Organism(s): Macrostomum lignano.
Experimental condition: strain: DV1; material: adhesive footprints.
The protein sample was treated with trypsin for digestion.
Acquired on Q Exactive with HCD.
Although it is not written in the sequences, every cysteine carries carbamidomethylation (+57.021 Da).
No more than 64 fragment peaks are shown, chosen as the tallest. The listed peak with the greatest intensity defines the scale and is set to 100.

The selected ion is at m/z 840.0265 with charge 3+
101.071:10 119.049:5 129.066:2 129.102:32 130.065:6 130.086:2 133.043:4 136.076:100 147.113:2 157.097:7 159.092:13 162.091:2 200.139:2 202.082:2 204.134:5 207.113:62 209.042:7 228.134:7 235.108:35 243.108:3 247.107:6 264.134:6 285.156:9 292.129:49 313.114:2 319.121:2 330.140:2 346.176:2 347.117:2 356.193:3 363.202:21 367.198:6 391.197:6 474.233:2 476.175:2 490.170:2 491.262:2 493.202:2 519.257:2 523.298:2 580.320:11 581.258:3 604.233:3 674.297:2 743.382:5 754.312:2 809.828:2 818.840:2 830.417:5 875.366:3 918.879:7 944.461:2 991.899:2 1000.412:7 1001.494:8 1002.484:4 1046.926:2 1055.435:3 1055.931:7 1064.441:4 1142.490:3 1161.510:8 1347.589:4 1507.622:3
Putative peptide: YAGVQYSNQCWCGNSYGRYGK
P(correct): 99%
Modified residues: only the fixed ones; Chemical formula: C109H152N32O34S2; Mass error: -0.5 ppm; Cleavages seen: 17 of 20; Observed mass: 2517.058 Da; Order not fixed by the main ion series: Y1-A2, N8-Q9, C12-G13
Explained peaks:
101.071 10 Q immonium
119.049 5 ?
129.066 2 AG internal
129.102 32 y1-18
130.065 6 ?
130.086 2 y1-17
133.043 4 C(cam) immonium
136.076 100 Y immonium
147.113 2 y1
157.097 7 GV internal
159.092 13 W immonium
162.091 2 ?
200.139 2 VQ-28 internal
202.082 2 SN internal
204.134 5 y2
207.113 62 a2
209.042 7 ?
228.134 7 VQ internal
235.108 35 b2
243.108 3 NQ internal
247.107 6 ?
264.134 6 a3
285.156 9 GVQ internal
292.129 49 b3
313.114 2 ?
319.121 2 CW-28 internal
330.140 2 SNQ internal
346.176 2 ?
347.117 2 CW internal
356.193 3 AGVQ internal
363.202 21 a4
367.198 6 y3
391.197 6 b4
474.233 2 ?
476.175 2 ?
490.170 2 SNQC internal
491.262 2 a5
493.202 2 QYSN internal
519.257 2 b5
523.298 2 y4
580.320 11 y5
581.258 3 y10^2
604.233 3 ?
674.297 2 y11^2
743.382 5 y6
754.312 2 y12^2
809.828 2 y13-17^2
818.840 2 ?
830.417 5 y7
875.366 3 y14^2
918.879 7 y15^2
944.461 2 y8
991.899 2 y16-17^2
1000.412 7 y16^2
1001.494 8 ?
1002.484 4 ?
1046.926 2 ?
1055.435 3 y17-18^2
1055.931 7 y17-17^2
1064.441 4 y17^2
1142.490 3 y19^2
1161.510 8 y10
1347.589 4 y11
1507.622 3 y12